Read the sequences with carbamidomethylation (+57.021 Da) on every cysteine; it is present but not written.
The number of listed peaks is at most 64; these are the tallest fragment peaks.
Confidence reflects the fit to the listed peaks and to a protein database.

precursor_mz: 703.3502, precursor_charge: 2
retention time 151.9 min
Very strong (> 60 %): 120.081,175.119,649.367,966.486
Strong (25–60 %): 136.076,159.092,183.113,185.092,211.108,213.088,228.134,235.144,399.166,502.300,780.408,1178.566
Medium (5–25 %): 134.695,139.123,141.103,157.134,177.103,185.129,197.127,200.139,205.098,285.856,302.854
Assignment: LNPDWMFVIDR
Certainty: confident, 99%
Modifications: none
Mass error: -0.1 ppm
Matched intensity: 73%
Bonds covered: 6 of 10
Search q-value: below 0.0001
From protein: Iron ABC transporter, substrate-binding protein (PMI2957, B4EZW8)
Residues: 245-255
Species: Proteus mirabilis
Residues whose order the peaks leave open: L1-N2, P3-D4, V8-D10
Fragment ions:
175.119,y1
649.367,y5
120.081,imm. F
966.486,y7
159.092,imm. W
213.088,internal PD
780.408,y6
1178.566,y9
399.166,internal PDW
185.092,internal PD-CO
211.108,b2-NH3
502.300,y4
228.134,b2
200.139,a2

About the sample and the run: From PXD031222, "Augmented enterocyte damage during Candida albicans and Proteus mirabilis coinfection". The study covers Candida albicans and Proteus mirabilis HI4320. Recorded for this sample: strain: HI4320; medium: KBM cell culture medium; treatment: none (unconditioned medium); time: 5 h. For digestion, trypsin was used. Acquisition instrument: Q Exactive HF.